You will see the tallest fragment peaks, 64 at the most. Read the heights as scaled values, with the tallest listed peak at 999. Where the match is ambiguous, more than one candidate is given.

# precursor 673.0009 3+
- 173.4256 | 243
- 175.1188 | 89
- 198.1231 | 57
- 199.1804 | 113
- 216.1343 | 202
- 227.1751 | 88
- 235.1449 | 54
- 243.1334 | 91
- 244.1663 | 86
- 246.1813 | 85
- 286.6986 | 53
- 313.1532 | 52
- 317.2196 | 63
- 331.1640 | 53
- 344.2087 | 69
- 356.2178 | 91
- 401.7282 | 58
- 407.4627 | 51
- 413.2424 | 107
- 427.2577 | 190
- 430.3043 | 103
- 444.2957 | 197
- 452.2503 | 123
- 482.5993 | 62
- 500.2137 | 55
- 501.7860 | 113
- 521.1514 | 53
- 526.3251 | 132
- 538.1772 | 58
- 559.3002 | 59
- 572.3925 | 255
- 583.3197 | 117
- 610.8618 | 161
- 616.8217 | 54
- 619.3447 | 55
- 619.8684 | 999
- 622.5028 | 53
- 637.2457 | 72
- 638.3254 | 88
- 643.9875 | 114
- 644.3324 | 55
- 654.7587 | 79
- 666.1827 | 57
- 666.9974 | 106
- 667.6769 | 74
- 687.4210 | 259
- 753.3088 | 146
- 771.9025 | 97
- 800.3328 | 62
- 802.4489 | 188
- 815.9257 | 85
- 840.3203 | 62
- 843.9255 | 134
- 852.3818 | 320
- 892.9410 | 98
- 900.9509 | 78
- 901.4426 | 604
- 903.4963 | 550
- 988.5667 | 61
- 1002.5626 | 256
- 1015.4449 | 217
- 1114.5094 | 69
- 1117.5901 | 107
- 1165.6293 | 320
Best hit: SKDGSDYVYVTDN[+0.9840]KGVIR [99%]
Modified residues: deamidation on N13
Chemical formula: C87H137N23O32
Mass error: +0.4 ppm
Intensity explained: 53%
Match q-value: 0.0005
Source protein: Glucan-binding YG repeat protein (ABID13_002364, A0ABV2FXG7)
Measured neutral mass: 2015.981 Da
Ions assigned: 175.1188: y1, 444.2957: y4, 572.3925: y5, 286.6986: y5²⁺, 687.4210: y6, 344.2087: y6²⁺, 802.4489: y7, 401.7282: y7²⁺, 903.4963: y8, 452.2503: y8²⁺, 1002.5626: y9, 501.7860: y9²⁺, 1165.6293: y10, 583.3197: y10²⁺, 771.9025: y13²⁺, 843.9255: y15²⁺, 901.4426: y16²⁺, 216.1343: b2, 331.1640: b3, 753.3088: b7, 852.3818: b8, 1015.4449: b9, 1114.5094: b10, 198.1231: b2-H2O, 313.1532: b3-H2O, 666.9974: prec-H2O³⁺

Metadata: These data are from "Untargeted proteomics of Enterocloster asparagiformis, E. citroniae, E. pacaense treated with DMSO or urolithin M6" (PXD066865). Experimental condition: material: cell lysate; treatment: vehicle (DMSO); time: 4 h. Proteins were digested with trypsin. Instrument for these spectra: Orbitrap Fusion.